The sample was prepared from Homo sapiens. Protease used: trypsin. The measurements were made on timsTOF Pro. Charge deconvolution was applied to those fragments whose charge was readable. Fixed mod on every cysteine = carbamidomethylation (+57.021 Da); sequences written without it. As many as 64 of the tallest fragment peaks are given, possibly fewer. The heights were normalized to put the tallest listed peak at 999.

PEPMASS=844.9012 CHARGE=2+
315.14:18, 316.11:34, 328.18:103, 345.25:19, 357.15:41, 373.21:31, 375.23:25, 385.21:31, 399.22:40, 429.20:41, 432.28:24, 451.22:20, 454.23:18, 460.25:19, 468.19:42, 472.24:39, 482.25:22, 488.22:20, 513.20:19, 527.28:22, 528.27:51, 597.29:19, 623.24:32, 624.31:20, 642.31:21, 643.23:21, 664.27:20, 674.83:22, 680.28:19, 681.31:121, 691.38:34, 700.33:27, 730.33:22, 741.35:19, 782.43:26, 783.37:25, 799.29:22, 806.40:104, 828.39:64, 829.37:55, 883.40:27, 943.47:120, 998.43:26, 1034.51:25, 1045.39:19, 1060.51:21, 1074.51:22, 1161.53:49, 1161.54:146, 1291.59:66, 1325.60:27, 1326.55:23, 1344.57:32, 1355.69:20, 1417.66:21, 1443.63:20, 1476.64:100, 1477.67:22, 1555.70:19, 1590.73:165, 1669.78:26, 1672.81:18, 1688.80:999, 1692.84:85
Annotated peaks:
y3 +VVK	345.25
y4 +S	432.28
y6 +CV	691.38
y7 +D	806.40
y8 +H	943.47
y8++	472.24
y9 +M	1074.51
y10 +S	1161.54
y12++ +AE	681.31
y13 +D	1476.64
b3 +VLD	328.18
b4 +A	399.22
b5 +E	528.27
b8 +SMH	883.40
b9 +D	998.43
b12 +CVS	1344.57
b13 +V	1443.63
b6-H2O	597.29
b12-H2O	1326.55
parent	1688.80
int. DAE	316.11
int. LDAE	429.20
Ranking:
1. VLDAESMHDCVSVVK - 0.99
Modifications: only the fixed ones
Error: -1.8 ppm
Explained intensity: 62%
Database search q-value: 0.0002
Residues whose order the peaks leave open: V1-L2, C10-V11, V14-K15